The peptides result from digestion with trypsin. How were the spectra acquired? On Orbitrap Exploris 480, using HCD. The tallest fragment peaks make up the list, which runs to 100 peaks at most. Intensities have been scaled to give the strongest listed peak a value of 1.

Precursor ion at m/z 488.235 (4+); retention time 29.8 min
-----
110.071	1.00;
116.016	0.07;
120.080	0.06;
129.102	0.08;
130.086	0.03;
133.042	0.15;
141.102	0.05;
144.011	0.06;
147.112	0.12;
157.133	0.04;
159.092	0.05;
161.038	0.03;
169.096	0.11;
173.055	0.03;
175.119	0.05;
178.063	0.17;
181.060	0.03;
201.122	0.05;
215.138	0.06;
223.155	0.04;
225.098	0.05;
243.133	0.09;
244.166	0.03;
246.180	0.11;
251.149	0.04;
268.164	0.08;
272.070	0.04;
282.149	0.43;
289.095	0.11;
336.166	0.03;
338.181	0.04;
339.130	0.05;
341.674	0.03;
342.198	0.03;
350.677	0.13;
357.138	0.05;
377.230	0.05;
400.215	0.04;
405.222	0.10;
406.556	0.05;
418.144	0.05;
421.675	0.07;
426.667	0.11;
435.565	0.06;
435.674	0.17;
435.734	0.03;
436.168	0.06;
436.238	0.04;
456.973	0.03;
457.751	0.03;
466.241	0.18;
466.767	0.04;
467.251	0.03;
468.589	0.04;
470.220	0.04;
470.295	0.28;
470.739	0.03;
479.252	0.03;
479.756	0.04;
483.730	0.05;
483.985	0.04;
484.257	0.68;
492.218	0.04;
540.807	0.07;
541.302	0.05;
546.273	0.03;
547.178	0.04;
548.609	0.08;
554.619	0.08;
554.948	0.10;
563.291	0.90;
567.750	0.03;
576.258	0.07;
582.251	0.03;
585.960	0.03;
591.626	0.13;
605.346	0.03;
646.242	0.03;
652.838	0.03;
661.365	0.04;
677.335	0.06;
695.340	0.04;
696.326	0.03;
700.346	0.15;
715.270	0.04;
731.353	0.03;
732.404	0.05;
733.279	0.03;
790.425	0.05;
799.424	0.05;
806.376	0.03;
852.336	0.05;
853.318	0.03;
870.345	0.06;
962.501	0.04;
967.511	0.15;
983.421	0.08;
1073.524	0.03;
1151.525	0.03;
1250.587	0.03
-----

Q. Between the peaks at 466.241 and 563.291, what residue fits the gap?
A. For a gap of 97.050, the match is proline (P), with residue mass 97.053.

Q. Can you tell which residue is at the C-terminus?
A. R, arginine.

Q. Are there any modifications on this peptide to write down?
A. Yes: carbamidomethylation on C1.

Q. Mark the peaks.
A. 175.119 [y1 +R], 466.241 [y4 +GSF], 563.291 [y5 +P], 282.149 [y5++], 700.346 [y6 +H], 350.677 [y6++], 799.424 [y7 +V], 400.215 [y7++], 435.734 [y8++ +A], 967.511 [y9 +P], 484.257 [y9++], 540.807 [y10++ +I], 406.556 [y11+++ +H], 652.838 [y12++ +S], 435.565 [y12+++], 468.589 [y13+++ +V], 554.619 [y15+++ +EE], 289.095 [b2 +C(cam)Q], 418.144 [b3 +E], 547.178 [b4 +E], 646.242 [b5 +V], 733.279 [b6 +S], 870.345 [b7 +H], 435.674 [b7++], 983.421 [b8 +I], 492.218 [b8++], 1151.525 [b10 +PA], 576.258 [b10++], 1250.587 [b11 +V], 546.273 [y5-NH3], 341.674 [y6-H2O++], 272.070 [b2-NH3], 715.270 [b6-H2O], 852.336 [b7-H2O], 853.318 [b7-NH3], 426.667 [b7-H2O++], 567.750 [b10-NH3++], 806.376 [b15-NH3++], 133.042 [a1], 483.730 [p-H2O++++], 483.985 [p-NH3++++], 141.102 [int. PA-CO], 169.096 [int. PA], 223.155 [int. HI-CO], 225.098 [int. SH], 251.149 [int. HI], 268.164 [int. PAV], 338.181 [int. SHI], 405.222 [int. PAVH], 110.071 [immonium H], 120.080 [immonium F], 554.948 [y15+++ isotope]

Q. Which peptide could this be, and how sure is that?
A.
* C(cam)QEEVSHIPAVHPGSFR (prob. 0.99)